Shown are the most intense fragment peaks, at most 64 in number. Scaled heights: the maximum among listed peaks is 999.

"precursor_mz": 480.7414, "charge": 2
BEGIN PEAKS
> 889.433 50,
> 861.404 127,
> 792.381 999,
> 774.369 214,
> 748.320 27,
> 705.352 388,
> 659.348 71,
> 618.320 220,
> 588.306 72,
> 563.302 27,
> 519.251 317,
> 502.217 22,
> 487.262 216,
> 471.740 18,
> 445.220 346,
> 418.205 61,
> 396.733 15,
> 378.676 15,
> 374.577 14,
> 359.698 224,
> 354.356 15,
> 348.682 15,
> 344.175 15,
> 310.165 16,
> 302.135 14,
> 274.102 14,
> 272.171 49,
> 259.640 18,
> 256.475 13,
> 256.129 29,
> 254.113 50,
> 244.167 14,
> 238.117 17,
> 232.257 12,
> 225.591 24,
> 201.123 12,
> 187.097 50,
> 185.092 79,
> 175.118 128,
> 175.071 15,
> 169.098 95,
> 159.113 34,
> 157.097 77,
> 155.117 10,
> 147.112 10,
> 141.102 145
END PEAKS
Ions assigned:
y1 175.118
y3 418.205
y4 519.251
y5 618.320
y6 705.352
y7 792.381
y8 889.433
y8++ 445.220
b2 169.098
b3 256.129
y6-H2O++ 344.175
y7-H2O 774.369
b3-H2O 238.117
a2 141.102
p-H2O++ 471.740
internal-PS-CO 157.097
internal-SS 175.071
internal-PS 185.092
internal-VT 201.123
Best hit: APSSVTQDR
Match confidence: 0.99
Alternatives: none found
Modifications: none
Error: +1.1 ppm
Cleavages seen: 7 of 8
Protein match: Alpha,alpha-trehalose-phosphate synthase [UDP-forming] 5 (TPS5, O23617)
Species: Arabidopsis thaliana
Neutral mass: 959.468 Da
Peptide ends: one end was not made by the enzyme

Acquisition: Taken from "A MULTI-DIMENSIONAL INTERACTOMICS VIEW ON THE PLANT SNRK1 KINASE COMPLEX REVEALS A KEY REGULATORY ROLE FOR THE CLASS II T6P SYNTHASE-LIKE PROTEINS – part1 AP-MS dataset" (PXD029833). The sample was obtained from Arabidopsis thaliana. For digestion, trypsin was used.